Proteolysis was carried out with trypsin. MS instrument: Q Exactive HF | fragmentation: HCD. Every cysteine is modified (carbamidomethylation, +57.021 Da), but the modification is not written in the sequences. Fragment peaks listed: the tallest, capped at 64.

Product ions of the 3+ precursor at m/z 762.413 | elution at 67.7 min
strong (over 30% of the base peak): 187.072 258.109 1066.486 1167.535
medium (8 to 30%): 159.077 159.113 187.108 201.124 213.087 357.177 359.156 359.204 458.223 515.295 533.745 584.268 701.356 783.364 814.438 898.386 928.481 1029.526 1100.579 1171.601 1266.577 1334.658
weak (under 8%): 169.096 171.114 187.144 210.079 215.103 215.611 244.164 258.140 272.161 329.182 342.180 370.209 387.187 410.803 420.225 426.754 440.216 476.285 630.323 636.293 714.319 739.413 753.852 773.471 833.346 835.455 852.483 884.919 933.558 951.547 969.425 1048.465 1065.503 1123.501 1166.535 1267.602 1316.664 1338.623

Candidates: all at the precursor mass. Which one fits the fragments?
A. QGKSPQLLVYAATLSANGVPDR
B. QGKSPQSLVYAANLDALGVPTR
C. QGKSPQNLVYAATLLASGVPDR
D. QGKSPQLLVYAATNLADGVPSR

Choose D, QGKSPQLLVYAATNLADGVPSR. Matched b and y ion counts: 11 for A, 1 for B, 3 for C and 16 for D.

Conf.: almost certain, 99%
Assigned peaks:
359.204: y3
515.295: y5
630.323: y6
701.356: y7
814.438: y8
928.481: y9
1029.526: y10
1100.579: y11
1171.601: y12
1334.658: y13
739.413: b7
370.209: b7^2+
852.483: b8
426.754: b8^2+
951.547: b9
476.285: b9^2+
342.180: y3-NH3
1316.664: y13-H2O
835.455: b8-NH3
933.558: b9-H2O
329.182: internal TNL
357.177: internal LADG